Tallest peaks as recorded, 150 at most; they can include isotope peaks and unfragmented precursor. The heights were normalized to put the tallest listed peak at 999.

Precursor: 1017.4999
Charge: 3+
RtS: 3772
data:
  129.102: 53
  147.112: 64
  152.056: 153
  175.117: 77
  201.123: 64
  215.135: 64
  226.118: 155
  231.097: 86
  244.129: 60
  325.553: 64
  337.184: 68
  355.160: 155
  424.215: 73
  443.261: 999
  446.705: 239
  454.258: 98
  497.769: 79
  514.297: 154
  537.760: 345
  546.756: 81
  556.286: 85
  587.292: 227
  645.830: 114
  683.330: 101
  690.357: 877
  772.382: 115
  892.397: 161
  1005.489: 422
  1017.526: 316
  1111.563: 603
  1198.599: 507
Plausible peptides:
* RLS[+79.9663]AQGQAISVVGSLSSMSPLEEEAPQAK (very likely, 90%)
Molecular formula: C125H213N36O48PS; Matched intensity: 69%; Cleavages seen: 10 of 28; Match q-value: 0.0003; Species: Homo sapiens; Residues whose order the peaks leave open: R1-A8, G13-M18, P20-E22, P26-A28
Fragment annotation:
ion	m/z
y1-H2O	129.102
y1	147.112
y2-NH3	201.123
int. PQ	226.118
int. VGS	244.129
y4	443.261
b8^2+	446.705
b9-H3PO4^2+	454.258
b10-H3PO4^2+	497.769
y5	514.297
b10-H2O^2+	537.760
b10^2+	546.756
y10^2+	556.286
b11-H2O^2+	587.292
b12^2+	645.830
y7	772.382
b8	892.397
b9	1005.489
y10	1111.563
y11	1198.599

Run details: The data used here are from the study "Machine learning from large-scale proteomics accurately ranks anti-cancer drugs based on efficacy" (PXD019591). The sample derives from Homo sapiens. Cleaved with trypsin. Acquisition was done on Q Exactive Plus.